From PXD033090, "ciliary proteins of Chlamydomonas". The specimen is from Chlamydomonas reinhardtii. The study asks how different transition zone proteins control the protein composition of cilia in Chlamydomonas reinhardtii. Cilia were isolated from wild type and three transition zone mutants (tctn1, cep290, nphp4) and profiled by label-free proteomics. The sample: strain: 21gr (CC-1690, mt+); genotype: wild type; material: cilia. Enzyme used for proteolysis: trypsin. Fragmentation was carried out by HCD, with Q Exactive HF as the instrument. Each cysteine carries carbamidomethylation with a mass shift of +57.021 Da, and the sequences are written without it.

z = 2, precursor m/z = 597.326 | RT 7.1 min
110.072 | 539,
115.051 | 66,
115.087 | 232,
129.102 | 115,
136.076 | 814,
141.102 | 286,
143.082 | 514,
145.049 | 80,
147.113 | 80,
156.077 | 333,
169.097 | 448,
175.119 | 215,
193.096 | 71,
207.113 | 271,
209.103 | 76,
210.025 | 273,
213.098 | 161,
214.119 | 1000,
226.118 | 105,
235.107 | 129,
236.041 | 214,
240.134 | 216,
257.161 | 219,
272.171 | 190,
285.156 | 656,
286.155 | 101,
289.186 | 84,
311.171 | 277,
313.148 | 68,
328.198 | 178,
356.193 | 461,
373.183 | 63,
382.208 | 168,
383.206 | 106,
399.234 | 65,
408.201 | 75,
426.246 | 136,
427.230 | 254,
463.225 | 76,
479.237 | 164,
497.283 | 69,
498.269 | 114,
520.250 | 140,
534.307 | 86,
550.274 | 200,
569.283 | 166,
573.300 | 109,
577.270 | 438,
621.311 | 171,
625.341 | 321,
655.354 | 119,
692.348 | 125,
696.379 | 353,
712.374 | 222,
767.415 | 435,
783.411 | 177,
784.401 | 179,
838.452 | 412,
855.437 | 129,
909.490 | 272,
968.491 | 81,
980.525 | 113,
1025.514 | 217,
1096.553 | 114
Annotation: y(1) +K at 147.113, y(3) +AA at 289.186, y(4) +H at 426.246, y(5) +A at 497.283, y(7) +GA at 625.341, y(8) +A at 696.379, y(9) +A at 767.415, y(10) +A at 838.452, y(11) +A at 909.490, y(12) +A at 980.525, b(2) +AA at 143.082, b(3) +A at 214.119, b(4) +A at 285.156, b(5) +A at 356.193, b(6) +A at 427.230, b(7) +A at 498.269, y(1)-H2O at 129.102, a(2) at 115.087, a(4) at 257.161, a(5) at 328.198, a(6) at 399.234, int AH at 209.103, immonium H at 110.072
Shortlist:
1. AAAAAAAAGAAHAAK [0.99]
Modifications: none
Calculated mass: 1192.6313 Da
Bonds covered: 11 of 14
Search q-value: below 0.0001
From protein: Uncharacterized protein (CHLRE_12g536550v5, A8IVI0)
Residues: 230-244
Species: Chlamydomonas reinhardtii
Precursor neutral mass: 1192.637 Da
Order not shown by the fragments: G9-A10